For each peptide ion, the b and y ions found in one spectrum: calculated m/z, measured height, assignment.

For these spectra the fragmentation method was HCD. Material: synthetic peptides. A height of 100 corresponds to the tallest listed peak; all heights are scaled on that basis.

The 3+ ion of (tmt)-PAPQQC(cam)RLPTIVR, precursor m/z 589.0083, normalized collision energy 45
mass=175.119, height=100 "y1"
mass=274.187, height=8 "y2"
mass=293.190, height=3 "y5++"
mass=327.223, height=3 "b1"
mass=387.271, height=7 "y3"
mass=398.260, height=83 "b2"
mass=488.319, height=7 "y4"
mass=495.313, height=2 "b3"
mass=534.285, height=17 "b7++"
mass=585.372, height=43 "y5"
mass=590.827, height=4 "b8++"
mass=623.371, height=18 "b4"
mass=639.353, height=4 "b9++"
mass=684.382, height=7 "y11++"
mass=689.877, height=11 "b10++"
mass=698.456, height=15 "y6"
mass=746.419, height=3 "b11++"
mass=751.430, height=9 "b5"
mass=795.953, height=2 "b12++"
mass=911.461, height=3 "b6"
mass=1067.562, height=3 "b7"
mass=1180.646, height=2 "b8"
mass=1378.746, height=2 "b10"

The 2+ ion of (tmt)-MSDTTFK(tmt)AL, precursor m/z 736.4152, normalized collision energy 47
mass=361.211, height=52 "b1"
mass=448.243, height=22 "b2"
mass=560.397, height=19 "y3"
mass=563.270, height=100 "b3"
mass=635.349, height=3 "b7++"
mass=664.317, height=29 "b4"
mass=707.465, height=10 "y4"
mass=765.365, height=26 "b5"
mass=808.513, height=4 "y5"
mass=909.561, height=5 "y6"
mass=912.433, height=8 "b6"
mass=1024.588, height=1 "y7"

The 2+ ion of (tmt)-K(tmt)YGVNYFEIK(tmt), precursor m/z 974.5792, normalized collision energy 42
mass=376.276, height=100 "y1"
mass=489.360, height=48 "y2"
mass=510.816, height=40 "b5++"
mass=587.428, height=92 "b1"
mass=592.347, height=17 "b6++"
mass=618.402, height=20 "y3"
mass=665.882, height=6 "b7++"
mass=730.403, height=7 "b8++"
mass=750.491, height=28 "b2"
mass=765.471, height=16 "y4"
mass=807.513, height=38 "b3"
mass=906.581, height=17 "b4"
mass=928.534, height=9 "y5"
mass=1020.624, height=39 "b5"
mass=1042.577, height=9 "y6"
mass=1141.646, height=3 "y7"
mass=1183.688, height=12 "b6"
mass=1198.667, height=4 "y8"
mass=1330.756, height=8 "b7"
mass=1361.730, height=5 "y9"
mass=1459.799, height=12 "b8"

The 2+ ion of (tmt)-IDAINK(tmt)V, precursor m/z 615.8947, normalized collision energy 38
mass=118.086, height=6 "y1"
mass=343.254, height=59 "b1"
mass=458.281, height=100 "b2"
mass=475.344, height=39 "y2"
mass=529.318, height=51 "b3"
mass=557.355, height=33 "b6++"
mass=589.387, height=51 "y3"
mass=642.402, height=35 "b4"
mass=702.471, height=18 "y4"
mass=756.445, height=22 "b5"
mass=773.508, height=59 "y5"
mass=888.535, height=43 "y6"

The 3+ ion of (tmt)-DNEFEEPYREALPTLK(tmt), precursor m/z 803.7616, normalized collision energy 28
mass=344.234, height=14 "y4++"
mass=345.197, height=18 "b1"
mass=376.276, height=24 "y1"
mass=400.776, height=3 "y5++"
mass=459.240, height=3 "b2"
mass=489.360, height=8 "y2"
mass=578.866, height=3 "y8++"
mass=588.283, height=13 "b3"
mass=590.407, height=2 "y3"
mass=687.460, height=52 "y4"
mass=705.330, height=19 "b9++"
mass=708.924, height=100 "y10++"
mass=735.351, height=6 "b4"
mass=769.852, height=9 "b10++"
mass=773.446, height=68 "y11++"
mass=800.544, height=4 "y5"
mass=805.370, height=13 "b11++"
mass=837.967, height=5 "y12++"
mass=861.912, height=31 "b12++"
mass=864.394, height=31 "b5"
mass=871.581, height=8 "y6"
mass=911.501, height=16 "y13++"
mass=993.436, height=38 "b6"
mass=1000.624, height=4 "y7"
mass=1017.505, height=6 "b15++"
mass=1033.044, height=12 "y15++"

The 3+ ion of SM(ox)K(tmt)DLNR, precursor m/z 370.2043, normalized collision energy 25
mass=175.119, height=16 "y1"
mass=235.075, height=9 "b2"
mass=289.162, height=11 "y2"
mass=296.670, height=5 "b3++"
mass=354.183, height=5 "b4++"
mass=402.246, height=17 "y3"
mass=437.769, height=100 "y5++"
mass=511.287, height=9 "y6++"
mass=517.273, height=26 "y4"

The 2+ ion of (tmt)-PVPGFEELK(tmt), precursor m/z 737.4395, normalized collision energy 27
mass=327.223, height=2 "b1"
mass=376.276, height=13 "y1"
mass=426.291, height=100 "b2"
mass=489.360, height=11 "y2"
mass=524.797, height=3 "y7++"
mass=580.366, height=2 "b4"
mass=618.402, height=6 "y3"
mass=727.434, height=2 "b5"
mass=747.445, height=3 "y4"
mass=856.477, height=3 "b6"
mass=894.513, height=1 "y5"
mass=951.535, height=1 "y6"
mass=985.519, height=3 "b7"
mass=1048.588, height=34 "y7"
mass=1098.603, height=2 "b8"
mass=1147.656, height=1 "y8"